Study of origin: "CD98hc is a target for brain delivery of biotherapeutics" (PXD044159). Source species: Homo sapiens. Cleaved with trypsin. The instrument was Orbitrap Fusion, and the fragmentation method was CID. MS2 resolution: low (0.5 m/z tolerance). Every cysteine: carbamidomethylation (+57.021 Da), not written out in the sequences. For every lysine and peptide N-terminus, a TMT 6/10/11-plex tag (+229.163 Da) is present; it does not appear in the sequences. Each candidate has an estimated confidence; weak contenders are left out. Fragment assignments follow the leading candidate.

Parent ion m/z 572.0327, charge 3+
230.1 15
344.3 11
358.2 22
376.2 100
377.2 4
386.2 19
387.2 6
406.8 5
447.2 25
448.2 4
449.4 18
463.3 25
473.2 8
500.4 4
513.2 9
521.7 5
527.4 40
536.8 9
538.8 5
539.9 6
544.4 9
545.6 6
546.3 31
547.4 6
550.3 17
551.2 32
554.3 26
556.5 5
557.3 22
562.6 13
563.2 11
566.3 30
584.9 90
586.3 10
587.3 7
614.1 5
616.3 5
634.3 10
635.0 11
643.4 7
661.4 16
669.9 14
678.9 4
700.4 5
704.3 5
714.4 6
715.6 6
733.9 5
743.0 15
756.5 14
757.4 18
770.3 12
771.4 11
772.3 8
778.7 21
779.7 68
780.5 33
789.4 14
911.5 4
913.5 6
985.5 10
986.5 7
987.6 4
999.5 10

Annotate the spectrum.
376.2 = y1; 447.2 = y2; 546.3 = y3; 661.4 = y4; 789.4 = y5; 999.5 = y7; 500.4 = y7++; 406.8 = b3++; 463.3 = b4++; 527.4 = b5++; 584.9 = b6++; 634.3 = b7++; 669.9 = b8++; 643.4 = y4-H2O; 386.2 = y5-H2O++; 358.2 = y1-H2O or b2++; 566.3 = prec-H2O+++; 377.2 = y1 M+1; 448.2 = y2 M+1; 547.4 = y3 M+1

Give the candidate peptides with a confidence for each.
KQPLQDVAK, high

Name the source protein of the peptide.
Regulator of G-protein signaling 6 (RGS6, P49758), residues 374 to 382.

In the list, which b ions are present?
b3, b4, b5, b6, b7 and b8.

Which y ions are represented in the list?
y1, y2, y3, y4, y5 and y7.

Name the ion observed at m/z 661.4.
The peak at m/z 661.4 is the ion y4, which here means the last 4 residues (DVAK), charge 1+.